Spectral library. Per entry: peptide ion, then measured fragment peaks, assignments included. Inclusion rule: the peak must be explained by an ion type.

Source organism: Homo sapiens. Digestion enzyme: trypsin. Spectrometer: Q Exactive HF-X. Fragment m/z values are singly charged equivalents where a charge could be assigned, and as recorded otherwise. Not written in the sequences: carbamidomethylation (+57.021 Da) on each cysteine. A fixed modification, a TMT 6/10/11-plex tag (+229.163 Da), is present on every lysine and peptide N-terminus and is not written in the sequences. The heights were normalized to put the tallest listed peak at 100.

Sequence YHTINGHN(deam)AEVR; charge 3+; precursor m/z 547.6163
102.055 (8) [E immonium];
110.072 (100) [H immonium];
112.087 (7) [R-NH3 immonium];
136.076 (8) [Y immonium];
158.093 (9) [y1-NH3];
167.093 (9) [internal GH-CO];
175.120 (44) [y1];
195.088 (11) [internal GH];
201.088 (3) [internal AE];
230.171 (70) [cleaved tag];
239.114 (3) [internal HT];
253.094 (6) [internal HN(deam)];
257.161 (9) [y2-NH3];
274.188 (54) [y2];
316.115 (5) [internal N(deam)AE];
363.681 (6) [y6^2];
365.240 (7) [a1];
393.234 (27) [b1];
403.232 (3) [y3];
458.250 (4) [b6^2];
474.269 (55) [y4];
502.299 (35) [a2];
530.294 (76) [b2];
572.268 (5) [y5-NH3];
589.296 (49) [y5];
603.347 (5) [a3];
613.332 (27) [b3-H2O];
631.342 (42) [b3];
716.429 (8) [a4];
744.427 (7) [b4];
783.377 (6) [y7];
897.420 (8) [y8];
915.490 (5) [b6]
Conf.: confident